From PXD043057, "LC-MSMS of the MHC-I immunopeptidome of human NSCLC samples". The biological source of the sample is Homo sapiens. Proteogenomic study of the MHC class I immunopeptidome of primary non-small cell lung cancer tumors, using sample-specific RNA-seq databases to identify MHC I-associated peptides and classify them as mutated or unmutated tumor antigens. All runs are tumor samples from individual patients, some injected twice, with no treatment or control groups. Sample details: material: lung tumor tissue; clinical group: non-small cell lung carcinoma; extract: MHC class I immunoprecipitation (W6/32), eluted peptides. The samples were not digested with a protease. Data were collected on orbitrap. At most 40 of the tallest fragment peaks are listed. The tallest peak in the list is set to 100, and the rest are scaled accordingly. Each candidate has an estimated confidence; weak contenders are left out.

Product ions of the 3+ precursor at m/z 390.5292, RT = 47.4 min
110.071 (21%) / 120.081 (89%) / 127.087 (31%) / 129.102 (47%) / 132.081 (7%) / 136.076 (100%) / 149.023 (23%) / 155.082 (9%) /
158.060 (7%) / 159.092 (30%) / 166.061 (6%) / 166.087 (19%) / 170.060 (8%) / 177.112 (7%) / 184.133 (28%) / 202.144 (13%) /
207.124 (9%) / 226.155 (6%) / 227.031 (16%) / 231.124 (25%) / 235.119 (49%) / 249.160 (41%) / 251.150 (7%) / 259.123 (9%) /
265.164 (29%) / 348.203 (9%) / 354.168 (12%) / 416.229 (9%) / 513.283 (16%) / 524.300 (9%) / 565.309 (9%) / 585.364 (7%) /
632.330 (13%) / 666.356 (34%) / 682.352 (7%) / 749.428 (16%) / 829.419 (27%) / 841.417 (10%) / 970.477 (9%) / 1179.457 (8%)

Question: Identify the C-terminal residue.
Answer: Phenylalanine, i.e. F.

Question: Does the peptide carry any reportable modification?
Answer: No, none to report.

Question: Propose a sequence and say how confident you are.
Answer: GPWYTDRKF
How sure: 99%

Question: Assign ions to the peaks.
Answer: 136.076 Y immonium | 120.081 F immonium | 666.356 y5 | 127.087 a2 | 159.092 W immonium | 829.419 y6 | 166.087 y1 | 565.309 y4 | 155.082 b2

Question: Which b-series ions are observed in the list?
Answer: b2.

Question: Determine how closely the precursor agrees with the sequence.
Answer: Calc. m/z 390.5295, error -0.7 ppm.